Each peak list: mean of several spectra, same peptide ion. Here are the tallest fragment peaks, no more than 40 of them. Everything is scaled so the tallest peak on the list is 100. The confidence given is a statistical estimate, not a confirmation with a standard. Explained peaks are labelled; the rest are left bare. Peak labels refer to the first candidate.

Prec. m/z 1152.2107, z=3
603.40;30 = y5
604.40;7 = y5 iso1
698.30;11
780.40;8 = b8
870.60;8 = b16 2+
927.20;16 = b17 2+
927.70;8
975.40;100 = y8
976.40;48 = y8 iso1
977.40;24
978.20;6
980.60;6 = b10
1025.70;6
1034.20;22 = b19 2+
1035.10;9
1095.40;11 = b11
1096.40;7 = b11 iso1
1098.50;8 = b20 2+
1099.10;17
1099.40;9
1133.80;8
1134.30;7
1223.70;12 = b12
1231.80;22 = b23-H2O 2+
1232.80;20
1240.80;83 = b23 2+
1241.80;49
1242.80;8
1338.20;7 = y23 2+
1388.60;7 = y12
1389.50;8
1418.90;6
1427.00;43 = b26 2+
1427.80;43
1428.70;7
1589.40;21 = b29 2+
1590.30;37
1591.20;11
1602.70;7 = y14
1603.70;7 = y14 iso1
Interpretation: KGPPGVEDAEDKC(cam)ENIITIENGIPC(cam)DPLDMK
Certainty: strong, 90%
Chemical formula: C145H236N38O53S3
Backbone bonds with an ion: 11 of 30
Protein's organism: Rattus norvegicus
Residues whose order the peaks leave open: K1-D8, A9-E10, C13-I16, T18-I19, N21-I23, P24-D26, P27-D29, M30-K31

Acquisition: The analysed material came from Rattus norvegicus. Note that fragmentation was by CID. Fragment m/z values are accurate only to about 0.5.